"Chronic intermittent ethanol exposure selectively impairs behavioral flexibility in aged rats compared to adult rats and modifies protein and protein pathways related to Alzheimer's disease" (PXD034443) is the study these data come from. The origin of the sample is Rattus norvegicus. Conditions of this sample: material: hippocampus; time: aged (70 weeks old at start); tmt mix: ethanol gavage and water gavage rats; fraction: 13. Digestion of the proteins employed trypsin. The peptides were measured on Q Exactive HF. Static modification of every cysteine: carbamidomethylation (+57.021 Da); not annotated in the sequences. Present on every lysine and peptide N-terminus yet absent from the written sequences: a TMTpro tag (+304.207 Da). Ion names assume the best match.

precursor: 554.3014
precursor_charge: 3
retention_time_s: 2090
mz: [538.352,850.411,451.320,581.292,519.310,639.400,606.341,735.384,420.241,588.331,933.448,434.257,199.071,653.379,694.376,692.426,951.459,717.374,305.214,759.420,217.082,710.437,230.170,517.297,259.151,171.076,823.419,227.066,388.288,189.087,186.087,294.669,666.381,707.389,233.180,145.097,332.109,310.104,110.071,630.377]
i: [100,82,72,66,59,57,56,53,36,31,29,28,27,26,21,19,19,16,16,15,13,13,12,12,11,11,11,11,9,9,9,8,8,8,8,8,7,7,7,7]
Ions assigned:
ion	m/z
y1 +K	451.320
y2 +S	538.352
y3 +T	639.400
y4 +A	710.437
b1 +D	420.241
b2 +V	519.310
b3 +S	606.341
b4 +E	735.384
b5 +D	850.411
b6 +T	951.459
y4-18	692.426
b3-18	588.331
b4-18	717.374
b6-18	933.448
a4	707.389
TS-18 internal	171.076
TS internal	189.087
SE-18 internal	199.071
SE internal	217.082
SED internal	332.109
intact tag	305.214
Match: DVSEDTATSK, 99%
Formula: C57[13C]14H119N13[15N]4O27
Monoisotopic mass: 1659.8812 Da
Explained intensity: 72%
Source protein: Similar to RalBP1 associated Eps domain containing protein 2 (RalBP1-interacting protein 2) (Predicted) (Reps2, A6K2P2)
Protein positions: 428-437
Organism: Rattus norvegicus
Residues whose order the peaks leave open: none